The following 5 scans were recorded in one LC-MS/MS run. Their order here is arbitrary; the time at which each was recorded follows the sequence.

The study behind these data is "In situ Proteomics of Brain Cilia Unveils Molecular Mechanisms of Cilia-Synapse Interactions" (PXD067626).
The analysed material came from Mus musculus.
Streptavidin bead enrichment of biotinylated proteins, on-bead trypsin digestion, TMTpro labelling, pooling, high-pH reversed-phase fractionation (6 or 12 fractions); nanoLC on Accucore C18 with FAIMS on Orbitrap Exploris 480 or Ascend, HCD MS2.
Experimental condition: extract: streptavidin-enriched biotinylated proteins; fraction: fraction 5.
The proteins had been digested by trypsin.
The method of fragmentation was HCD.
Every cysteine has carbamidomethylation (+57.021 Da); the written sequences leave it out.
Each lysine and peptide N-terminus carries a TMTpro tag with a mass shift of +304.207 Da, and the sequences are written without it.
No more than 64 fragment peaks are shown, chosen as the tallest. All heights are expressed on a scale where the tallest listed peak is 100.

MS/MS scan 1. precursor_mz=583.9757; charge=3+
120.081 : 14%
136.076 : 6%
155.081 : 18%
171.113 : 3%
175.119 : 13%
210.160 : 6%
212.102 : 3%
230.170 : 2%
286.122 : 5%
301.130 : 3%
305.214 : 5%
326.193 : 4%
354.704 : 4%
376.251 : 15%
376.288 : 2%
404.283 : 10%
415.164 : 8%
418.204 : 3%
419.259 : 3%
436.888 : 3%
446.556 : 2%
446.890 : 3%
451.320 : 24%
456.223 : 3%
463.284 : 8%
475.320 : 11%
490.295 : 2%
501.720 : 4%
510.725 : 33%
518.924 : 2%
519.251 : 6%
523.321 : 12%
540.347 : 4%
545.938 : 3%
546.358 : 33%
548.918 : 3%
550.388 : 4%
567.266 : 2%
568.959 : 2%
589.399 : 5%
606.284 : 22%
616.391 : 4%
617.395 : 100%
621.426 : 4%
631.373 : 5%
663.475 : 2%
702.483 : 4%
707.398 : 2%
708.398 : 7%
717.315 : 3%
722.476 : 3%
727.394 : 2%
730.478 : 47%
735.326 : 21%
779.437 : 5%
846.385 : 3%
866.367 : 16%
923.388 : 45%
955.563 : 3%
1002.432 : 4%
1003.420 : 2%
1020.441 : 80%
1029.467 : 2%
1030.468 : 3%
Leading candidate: VAAALPGMESTQDR [near certain, 99%]
What each peak is: 155.08 -> int PG | 175.12 -> y1+ | 286.12 -> int PGM | 305.21 -> intact tag | 376.29 -> a1+ | 404.28 -> b1+ | 415.16 -> int PGME | 418.20 -> y3+ | 475.32 -> b2+ | 501.72 -> y9-H2O++ | 510.73 -> y9++ | 519.25 -> y4+ | 546.36 -> b3+ | 567.27 -> y10++ | 589.40 -> a4+ | 606.28 -> y5+ | 617.40 -> b4+ | 702.48 -> a5+ | 717.32 -> y6-H2O+ | 730.48 -> b5+ | 735.33 -> y6+ | 866.37 -> y7+ | 923.39 -> y8+ | 1002.43 -> y9-H2O+ | 1003.42 -> y9-NH3+ | 1020.44 -> y9+
Eluted at 52.7 min

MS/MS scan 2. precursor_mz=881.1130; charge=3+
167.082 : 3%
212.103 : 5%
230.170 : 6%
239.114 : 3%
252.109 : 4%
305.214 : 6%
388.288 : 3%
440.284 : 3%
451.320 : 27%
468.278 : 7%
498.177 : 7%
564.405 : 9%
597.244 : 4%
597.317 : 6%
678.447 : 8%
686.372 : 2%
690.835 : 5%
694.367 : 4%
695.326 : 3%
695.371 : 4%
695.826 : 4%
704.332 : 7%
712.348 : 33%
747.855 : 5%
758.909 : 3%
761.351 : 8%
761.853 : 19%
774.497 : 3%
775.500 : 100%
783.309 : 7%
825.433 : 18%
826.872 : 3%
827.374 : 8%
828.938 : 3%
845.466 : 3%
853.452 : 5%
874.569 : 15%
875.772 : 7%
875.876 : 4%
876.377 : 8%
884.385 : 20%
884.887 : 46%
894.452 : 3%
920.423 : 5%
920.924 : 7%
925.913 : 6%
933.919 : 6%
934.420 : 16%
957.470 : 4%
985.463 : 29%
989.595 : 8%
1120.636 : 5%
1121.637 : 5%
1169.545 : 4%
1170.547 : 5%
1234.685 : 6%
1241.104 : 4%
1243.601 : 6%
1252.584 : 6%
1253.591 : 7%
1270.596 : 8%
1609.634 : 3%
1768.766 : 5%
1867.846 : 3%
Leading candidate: YEDICPSTHNMDVPNIK [near certain, 99%]
What each peak is: 212.10 -> int PN | 239.11 -> int TH | 252.11 -> int HN | 305.21 -> intact tag | 440.28 -> a1+ | 451.32 -> y1+ | 468.28 -> b1+ | 498.18 -> int HNMD | 564.41 -> y2+ | 597.32 -> b2+ | 678.45 -> y3+ | 686.37 -> y9++ | 695.33 -> b9-H2O++ | 695.83 -> b9-H2O++ isotope | 704.33 -> b9++ | 712.35 -> b3+ | 761.35 -> b10++ | 775.50 -> y4+ | 825.43 -> b4+ | 826.87 -> b11++ | 828.94 -> y12++ | 874.57 -> y5+ | 875.88 -> b12-NH3++ | 884.39 -> b12++ | 933.92 -> b13++ | 957.47 -> a5+ | 985.46 -> b5+ | 989.60 -> y6+ | 1120.64 -> y7+ | 1121.64 -> y7+ isotope | 1169.55 -> b7+ | 1170.55 -> b7+ isotope | 1234.69 -> y8+ | 1252.58 -> b8-H2O+ | 1253.59 -> b8-H2O+ isotope | 1270.60 -> b8+
Eluted at 63.8 min

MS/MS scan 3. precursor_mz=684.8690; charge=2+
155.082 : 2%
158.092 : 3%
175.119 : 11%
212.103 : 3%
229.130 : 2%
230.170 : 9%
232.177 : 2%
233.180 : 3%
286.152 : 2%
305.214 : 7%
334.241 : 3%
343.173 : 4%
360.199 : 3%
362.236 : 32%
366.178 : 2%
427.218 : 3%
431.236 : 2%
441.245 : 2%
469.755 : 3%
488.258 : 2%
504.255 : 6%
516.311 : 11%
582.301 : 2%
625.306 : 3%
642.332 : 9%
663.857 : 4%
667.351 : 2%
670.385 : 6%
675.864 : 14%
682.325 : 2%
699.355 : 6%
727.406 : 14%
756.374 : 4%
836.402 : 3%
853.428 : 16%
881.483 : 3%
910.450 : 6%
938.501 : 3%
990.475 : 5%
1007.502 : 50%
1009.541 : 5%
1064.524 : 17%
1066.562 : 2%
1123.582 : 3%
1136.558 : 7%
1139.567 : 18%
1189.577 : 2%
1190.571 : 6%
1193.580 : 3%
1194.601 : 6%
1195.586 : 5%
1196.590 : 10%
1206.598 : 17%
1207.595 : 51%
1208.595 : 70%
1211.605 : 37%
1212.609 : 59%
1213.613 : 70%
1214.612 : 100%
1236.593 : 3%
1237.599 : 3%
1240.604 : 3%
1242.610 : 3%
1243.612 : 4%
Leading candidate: GPGPGGPGGAGGAR [near certain, 99%]
What each peak is: 158.09 -> y1-NH3+ | 175.12 -> y1+ | 212.10 -> int GPG | 229.13 -> y2-NH3+ | 286.15 -> y3-NH3+ | 305.21 -> intact tag | 334.24 -> a1+ | 343.17 -> y4-NH3+ | 360.20 -> y4+ | 362.24 -> b1+ | 366.18 -> int PGPGG | 427.22 -> y11++ | 431.24 -> y5+ | 488.26 -> y6+ | 504.26 -> y13++ | 516.31 -> b3+ | 625.31 -> y8-NH3+ | 642.33 -> y8+ | 670.39 -> b5+ | 675.86 -> p-H2O++ | 682.33 -> y9-NH3+ | 699.36 -> y9+ | 727.41 -> b6+ | 756.37 -> y10+ | 836.40 -> y11-NH3+ | 853.43 -> y11+ | 881.48 -> b8+ | 910.45 -> y12+ | 938.50 -> b9+ | 990.48 -> y13-NH3+ | 1007.50 -> y13+ | 1009.54 -> b10+ | 1066.56 -> b11+ | 1123.58 -> b12+
Eluted at 11.5 min

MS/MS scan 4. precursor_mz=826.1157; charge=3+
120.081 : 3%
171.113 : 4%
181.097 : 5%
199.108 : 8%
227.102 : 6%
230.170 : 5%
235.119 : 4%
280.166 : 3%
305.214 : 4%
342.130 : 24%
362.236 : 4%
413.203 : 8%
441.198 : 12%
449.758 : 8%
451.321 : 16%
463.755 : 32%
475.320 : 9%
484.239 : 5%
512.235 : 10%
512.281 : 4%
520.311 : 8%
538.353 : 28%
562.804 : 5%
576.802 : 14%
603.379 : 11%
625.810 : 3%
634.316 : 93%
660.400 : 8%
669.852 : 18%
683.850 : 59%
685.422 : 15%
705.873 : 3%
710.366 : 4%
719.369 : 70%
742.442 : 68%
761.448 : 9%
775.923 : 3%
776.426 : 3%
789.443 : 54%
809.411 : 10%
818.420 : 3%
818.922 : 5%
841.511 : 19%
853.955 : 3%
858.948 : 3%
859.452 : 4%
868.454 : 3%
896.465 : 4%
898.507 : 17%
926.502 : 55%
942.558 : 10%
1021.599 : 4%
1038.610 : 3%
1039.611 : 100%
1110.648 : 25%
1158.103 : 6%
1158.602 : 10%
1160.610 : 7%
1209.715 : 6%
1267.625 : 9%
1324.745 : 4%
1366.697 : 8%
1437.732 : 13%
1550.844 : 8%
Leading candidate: GIQGEHPEDVAPTVGFSK [near certain, 99%]
What each peak is: 120.08 -> Imm-F | 171.11 -> int VA | 181.10 -> int PT-H2O | 199.11 -> int PT | 227.10 -> int PE | 235.12 -> int HP | 305.21 -> intact tag | 342.13 -> int PED | 362.24 -> b1+ | 441.20 -> int PEDV | 451.32 -> y1+ | 463.76 -> b6++ | 475.32 -> b2+ | 512.24 -> int PEDVA | 512.28 -> b7++ | 520.31 -> y7++ | 538.35 -> y2+ | 576.80 -> b8++ | 603.38 -> b3+ | 634.32 -> b9++ | 660.40 -> b4+ | 683.85 -> b10++ | 685.42 -> y3+ | 710.37 -> b11-H2O++ | 719.37 -> b11++ | 742.44 -> y4+ | 761.45 -> a5+ | 775.92 -> y12++ | 776.43 -> y12++ isotope | 789.44 -> b5+ | 809.41 -> b13-H2O++ | 818.42 -> b13++ | 818.92 -> b13++ isotope | 841.51 -> y5+ | 858.95 -> b14-H2O++ | 859.45 -> b14-H2O++ isotope | 896.47 -> b15++ | 898.51 -> a6+ | 926.50 -> b6+ | 942.56 -> y6+ | 1021.60 -> y7-H2O+ | 1039.61 -> y7+ | 1110.65 -> y8+ | 1209.72 -> y9+ | 1267.63 -> b9+ | 1324.75 -> y10+ | 1366.70 -> b10+ | 1437.73 -> b11+ | 1550.84 -> y12+
Eluted at 56.8 min

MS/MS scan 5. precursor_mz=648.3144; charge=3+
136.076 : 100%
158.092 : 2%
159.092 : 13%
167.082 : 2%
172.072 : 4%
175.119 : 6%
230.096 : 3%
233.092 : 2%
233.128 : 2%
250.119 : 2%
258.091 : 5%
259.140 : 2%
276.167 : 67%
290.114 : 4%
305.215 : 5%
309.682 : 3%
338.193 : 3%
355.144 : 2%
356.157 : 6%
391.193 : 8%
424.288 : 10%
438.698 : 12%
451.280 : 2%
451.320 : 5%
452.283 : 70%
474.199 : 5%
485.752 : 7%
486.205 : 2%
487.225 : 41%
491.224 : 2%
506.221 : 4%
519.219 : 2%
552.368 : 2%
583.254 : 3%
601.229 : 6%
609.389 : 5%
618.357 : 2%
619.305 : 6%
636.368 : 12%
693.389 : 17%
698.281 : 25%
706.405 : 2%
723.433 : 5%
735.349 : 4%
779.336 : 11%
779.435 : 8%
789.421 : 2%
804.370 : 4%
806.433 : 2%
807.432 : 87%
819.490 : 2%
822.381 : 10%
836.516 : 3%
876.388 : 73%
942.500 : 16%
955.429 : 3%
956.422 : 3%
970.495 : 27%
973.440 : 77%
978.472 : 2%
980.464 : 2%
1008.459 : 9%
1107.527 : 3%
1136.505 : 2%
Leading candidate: FPSGNYPPCLDDTR [near certain, 99%]
What each peak is: 136.08 -> Imm-Y | 158.09 -> y1-NH3+ | 172.07 -> int GN | 175.12 -> y1+ | 230.10 -> int PC-CO | 258.09 -> int PC | 259.14 -> y2-NH3+ | 276.17 -> y2+ | 305.22 -> intact tag | 355.14 -> int PPC | 356.16 -> int PSGN | 391.19 -> y3+ | 424.29 -> a1+ | 438.70 -> y7++ | 452.28 -> b1+ | 486.21 -> int PCLD | 487.23 -> y8++ | 506.22 -> y4+ | 519.22 -> int PSGNY | 583.25 -> int PPCLD | 601.23 -> int PCLDD | 618.36 -> b3-H2O+ | 619.31 -> y5+ | 636.37 -> b3+ | 693.39 -> b4+ | 698.28 -> int PPCLDD | 779.34 -> y6+ | 779.44 -> a5+ | 789.42 -> b5-H2O+ | 807.43 -> b5+ | 876.39 -> y7+ | 942.50 -> a6+ | 955.43 -> y8-H2O+ | 956.42 -> y8-NH3+ | 970.50 -> b6+ | 973.44 -> y8+ | 1136.51 -> y9+
Eluted at 57.0 min